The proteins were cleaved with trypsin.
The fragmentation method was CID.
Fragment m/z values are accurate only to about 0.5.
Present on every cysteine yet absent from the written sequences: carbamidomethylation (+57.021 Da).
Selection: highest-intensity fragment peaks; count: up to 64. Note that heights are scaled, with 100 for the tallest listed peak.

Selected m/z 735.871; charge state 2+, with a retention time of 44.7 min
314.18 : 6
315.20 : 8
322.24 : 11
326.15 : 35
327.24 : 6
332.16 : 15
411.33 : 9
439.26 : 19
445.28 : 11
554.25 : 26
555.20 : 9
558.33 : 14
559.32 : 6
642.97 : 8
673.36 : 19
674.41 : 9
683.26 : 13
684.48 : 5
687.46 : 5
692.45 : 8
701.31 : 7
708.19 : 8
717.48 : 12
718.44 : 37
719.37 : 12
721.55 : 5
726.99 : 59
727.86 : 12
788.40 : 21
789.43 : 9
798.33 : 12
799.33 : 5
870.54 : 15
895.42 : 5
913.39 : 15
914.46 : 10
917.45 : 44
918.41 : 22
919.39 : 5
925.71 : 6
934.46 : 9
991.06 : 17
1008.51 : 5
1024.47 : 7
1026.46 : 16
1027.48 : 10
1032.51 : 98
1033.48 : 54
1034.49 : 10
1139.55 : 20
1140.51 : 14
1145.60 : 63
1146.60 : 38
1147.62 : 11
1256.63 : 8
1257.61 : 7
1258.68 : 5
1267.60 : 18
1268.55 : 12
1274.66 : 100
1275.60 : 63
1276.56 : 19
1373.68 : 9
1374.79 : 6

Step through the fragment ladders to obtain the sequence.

With m/z 735.871 and charge 2+, the precursor has a neutral mass of 1469.727 Da.

The y ladder begins at 19.018 (water plus a proton) and is read from the C-terminus:
y? 332.16: +313.14 = a gap, left open
y? 445.28: +113.12 = L/I
y? 558.33: +113.05 = L/I
y? 673.36: +115.03 = D
y? 788.40: +115.04 = D
y? 917.45: +129.05 = E
y? 1032.51: +115.06 = D
y? 1145.60: +113.09 = L/I
y? 1274.66: +129.06 = E
y? 1373.68: +99.02 = V
The gap from the last y ion to the whole peptide (MH+) is 97.05, which corresponds to P

b series, N-terminal residue first, counted from a proton (1.007):
b? 326.15: +325.14 = a gap, left open
b? 439.26: +113.11 = L/I
b? 554.25: +114.99 = D
b? 683.26: +129.01 = E
b? 798.33: +115.07 = D
b? 913.39: +115.06 = D
b? 1026.46: +113.07 = L/I
b? 1139.55: +113.09 = L/I
b? 1267.60: +128.05 = K/Q
How far from the last b ion to MH+ minus water? 185.12 = maybe A + N, or G + K/Q; order not shown

From these steps alone: PVELDEDDLL(K/Q)[185.12 Da]. Mass does not tell L from I, so L stands for either.

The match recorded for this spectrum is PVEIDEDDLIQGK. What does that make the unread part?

Gap 185.12 -> GK (185.116)
The whole peptide comes to 1469.725 Da, against 1469.727 measured.

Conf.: very high, 99%
Marked peaks:
  314.18 y3-18
  315.20 y3-17
  326.15 b3
  332.16 y3
  411.33 a4
  439.26 b4
  445.28 y4
  554.25 b5
  555.20 b5 M+1
  558.33 y5
  559.32 y5 M+1
  673.36 y6
  674.41 y6 M+1
  683.26 b6
  687.46 y12^2+
  726.99 prec-18^2+
  788.40 y7
  789.43 y7 M+1
  798.33 b7
  799.33 b7 M+1
  895.42 b8-18
  913.39 b8
  914.46 b8 M+1
  917.45 y8
  918.41 y8 M+1
  1008.51 b9-18
  1026.46 b9
  1027.48 b9 M+1
  1032.51 y9
  1033.48 y9 M+1
  1139.55 b10
  1140.51 b10 M+1
  1145.60 y10
  1146.60 y10 M+1
  1256.63 y11-18
  1267.60 b11
  1268.55 b11 M+1
  1274.66 y11
  1275.60 y11 M+1
  1373.68 y12
  1374.79 y12 M+1